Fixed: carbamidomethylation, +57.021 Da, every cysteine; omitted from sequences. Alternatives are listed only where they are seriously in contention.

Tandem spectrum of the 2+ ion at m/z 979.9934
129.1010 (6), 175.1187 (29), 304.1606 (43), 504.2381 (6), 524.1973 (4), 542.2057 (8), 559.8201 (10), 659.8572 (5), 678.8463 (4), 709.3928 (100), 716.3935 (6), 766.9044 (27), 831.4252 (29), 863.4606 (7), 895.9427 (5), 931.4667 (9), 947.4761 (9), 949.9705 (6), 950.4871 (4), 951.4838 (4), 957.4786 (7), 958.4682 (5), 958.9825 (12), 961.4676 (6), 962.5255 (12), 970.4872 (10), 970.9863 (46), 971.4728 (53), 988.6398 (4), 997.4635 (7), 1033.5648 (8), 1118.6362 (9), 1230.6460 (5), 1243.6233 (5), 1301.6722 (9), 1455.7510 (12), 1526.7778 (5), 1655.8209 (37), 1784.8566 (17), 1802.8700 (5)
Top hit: PAEEDVAERVFLVAEER (prob. 99%)
Elemental formula: C85H135N23O30
Theoretical neutral mass: 1957.9745 Da
Error: -1.2 ppm
Cleavages seen: 15 of 16
Residues whose order the peaks leave open: A7-E8
Assigned peaks: y1+ = 175.1187 | y2+ = 304.1606 | y4+ = 504.2381 | b5-H2O+ = 524.1973 | b5+ = 542.2057 | y9++ = 559.8201 | y11++ = 659.8572 | b12++ = 678.8463 | y12++ = 709.3928 | y6+ = 716.3935 | y13++ = 766.9044 | y14++ = 831.4252 | y7+ = 863.4606 | y15++ = 895.9427 | y16++ = 931.4667 | y8+ = 962.5255 | parent-H2O++ = 970.9863 | parent-NH3++ = 971.4728 | b9+ = 997.4635 | y9+ = 1118.6362 | y10-NH3+ = 1230.6460 | y11-NH3+ = 1301.6722 | b13+ = 1455.7510 | b14+ = 1526.7778 | b15+ = 1655.8209 | b16+ = 1784.8566

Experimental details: Sample conditions: run type: standard. MS/MS fragmentation: HCD. Material: synthetic peptides.